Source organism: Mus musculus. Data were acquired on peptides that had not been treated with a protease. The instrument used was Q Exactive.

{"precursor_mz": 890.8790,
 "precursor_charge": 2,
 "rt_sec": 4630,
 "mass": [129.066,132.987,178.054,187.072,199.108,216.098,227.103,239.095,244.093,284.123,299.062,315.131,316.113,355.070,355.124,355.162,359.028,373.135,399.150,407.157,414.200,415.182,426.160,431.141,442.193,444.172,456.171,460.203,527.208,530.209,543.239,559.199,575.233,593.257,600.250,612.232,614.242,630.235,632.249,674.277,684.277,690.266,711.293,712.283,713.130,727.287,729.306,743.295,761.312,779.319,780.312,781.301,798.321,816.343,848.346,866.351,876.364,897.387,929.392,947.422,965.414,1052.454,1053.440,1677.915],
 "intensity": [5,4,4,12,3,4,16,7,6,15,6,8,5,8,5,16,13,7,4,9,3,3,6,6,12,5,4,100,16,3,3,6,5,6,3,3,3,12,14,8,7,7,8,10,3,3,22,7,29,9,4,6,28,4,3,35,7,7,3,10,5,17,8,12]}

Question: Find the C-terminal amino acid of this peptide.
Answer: The residue is serine (S).

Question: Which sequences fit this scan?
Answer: GEEDQAVSVSFGDPEGAS, 0.90; GEEDQAVSVSFGDPEGSA, 0.10
More than one sequence is compatible with the scan.

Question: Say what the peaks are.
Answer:
129.066  int GA
187.072  b2
199.108  int PE-CO
216.098  y3-H2O
227.103  int PE
244.093  int DQ
284.123  int PEG
315.131  int DQA
316.113  b3
355.124  int EDQ-H2O
355.162  int PEGA
373.135  int EDQ
399.150  int GDPE
407.157  int SFGD
414.200  int DQAV
431.141  b4
442.193  y5-H2O
444.172  int EDQA
460.203  y5
559.199  b5
575.233  y6
612.232  b6-H2O
614.242  y7-H2O
630.235  b6
632.249  y7
711.293  b7-H2O
712.283  b7-NH3
729.306  b7
761.312  y8-H2O
779.319  y8
798.321  b8-H2O
816.343  b8
848.346  y9-H2O
866.351  y9
897.387  b9-H2O
947.422  y10-H2O
965.414  y10
1052.454  y11

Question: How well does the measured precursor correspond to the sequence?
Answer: The calculated m/z comes out at 890.8790, for an error of 0.0 ppm.